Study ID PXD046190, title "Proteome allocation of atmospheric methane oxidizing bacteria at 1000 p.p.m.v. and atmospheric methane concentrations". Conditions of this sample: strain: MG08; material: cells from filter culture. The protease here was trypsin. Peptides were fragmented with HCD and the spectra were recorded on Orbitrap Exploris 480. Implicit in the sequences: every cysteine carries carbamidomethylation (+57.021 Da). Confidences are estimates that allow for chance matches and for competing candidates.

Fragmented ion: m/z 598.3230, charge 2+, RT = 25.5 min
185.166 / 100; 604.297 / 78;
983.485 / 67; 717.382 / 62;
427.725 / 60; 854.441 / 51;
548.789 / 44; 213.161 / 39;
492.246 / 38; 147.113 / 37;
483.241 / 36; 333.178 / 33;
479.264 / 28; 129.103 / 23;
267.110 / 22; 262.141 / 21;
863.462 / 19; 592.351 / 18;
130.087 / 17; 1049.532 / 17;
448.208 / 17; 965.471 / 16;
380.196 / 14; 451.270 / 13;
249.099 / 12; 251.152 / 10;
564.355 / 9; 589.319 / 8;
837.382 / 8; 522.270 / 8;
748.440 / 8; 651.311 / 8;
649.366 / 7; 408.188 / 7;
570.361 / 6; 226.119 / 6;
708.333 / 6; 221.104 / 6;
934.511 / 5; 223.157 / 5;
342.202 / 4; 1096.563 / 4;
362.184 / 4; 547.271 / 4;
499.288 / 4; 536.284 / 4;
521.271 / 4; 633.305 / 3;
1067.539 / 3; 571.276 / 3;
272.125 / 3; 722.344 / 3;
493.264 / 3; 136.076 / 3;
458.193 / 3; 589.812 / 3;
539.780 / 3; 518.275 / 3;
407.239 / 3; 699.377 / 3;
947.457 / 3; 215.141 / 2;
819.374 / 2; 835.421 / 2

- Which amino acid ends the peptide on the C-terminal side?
  Lysine [K].

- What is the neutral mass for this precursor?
  By the relation M = (m/z − 1.00728) × 2, M is 1194.631 Da.

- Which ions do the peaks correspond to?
  129.103 [y1-H2O] | 130.087 [y1-NH3] | 147.113 [y1] | 185.166 [a2] | 213.161 [b2] | 223.157 [internal HL-CO] | 249.099 [internal EH-H2O] | 251.152 [internal HL] | 262.141 [y2] | 267.110 [internal EH] | 272.125 [internal GVD] | 333.178 [y3] | 342.202 [b3] | 362.184 [internal IEH-H2O] | 380.196 [internal IEH] | 427.725 [y8(2+)] | 448.208 [y4] | 451.270 [a4] | 479.264 [b4] | 483.241 [y9-H2O(2+)] | 492.246 [y9(2+)] | 539.780 [y10-H2O(2+)] | 547.271 [y5] | 548.789 [y10(2+)] | 564.355 [a5] | 589.319 [precursor-H2O(2+)] | 589.812 [precursor-NH3(2+)] | 592.351 [b5] | 604.297 [y6] | 649.366 [b6] | 699.377 [y7-H2O] | 717.382 [y7] | 748.440 [b7] | 854.441 [y8] | 863.462 [b8] | 934.511 [b9] | 965.471 [y9-H2O] | 983.485 [y9] | 1049.532 [b10] | 1096.563 [y10]

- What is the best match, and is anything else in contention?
  VIEHLGVDADK 0.99

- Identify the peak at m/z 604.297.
  The signal at m/z 604.297 is annotated y6: the last 6 residues (GVDADK), charge 1+.

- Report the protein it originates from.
  Acyl carrier protein (acpP, A0A1I3WS03, Methylocapsa palsarum), residues 12 to 22.

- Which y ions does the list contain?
  y1, y2, y3, y4, y5, y6, y7, y8, y9 and y10.